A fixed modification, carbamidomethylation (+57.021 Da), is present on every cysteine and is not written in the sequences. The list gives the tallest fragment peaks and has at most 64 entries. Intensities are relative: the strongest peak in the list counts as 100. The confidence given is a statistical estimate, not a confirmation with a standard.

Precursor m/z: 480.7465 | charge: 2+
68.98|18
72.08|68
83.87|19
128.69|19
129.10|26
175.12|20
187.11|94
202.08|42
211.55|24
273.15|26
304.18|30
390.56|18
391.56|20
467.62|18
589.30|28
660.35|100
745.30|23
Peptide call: SGGVAGTQQR (probable, 90%)
Molecular formula: C37H65N15O15
Share of listed intensity explained: 44%
Bonds covered: 4 of 9
Protein: Hemicentin-1 (HMCN1, A0A2B4SKM3)
Location: 1025-1034
Neutral mass: 959.478 Da
Residues whose order the peaks leave open: S1-G3, G6-Q9
Ions assigned: 660.35 = y6; 72.08 = immonium V; 202.08 = b3; 589.30 = y5; 175.12 = y1

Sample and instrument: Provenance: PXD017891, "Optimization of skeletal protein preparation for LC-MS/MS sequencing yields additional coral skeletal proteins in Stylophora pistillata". The sample was prepared from Stylophora pistillata. The study tested four post-extraction purification protocols for proteins from cleaned, acid-decalcified coral skeleton (two centrifugal ultrafiltration protocols and two acetone precipitation protocols). The aim was to define a comprehensive skeletal proteome. Water-soluble and water-insoluble organic matrix fractions were analysed separately for each protocol, all from one colony. Sample conditions: material: skeleton organic matrix; extract: water-insoluble organic matrix (ISOM). The protein sample was treated with trypsin for digestion. Recorded on Orbitrap Fusion Lumos.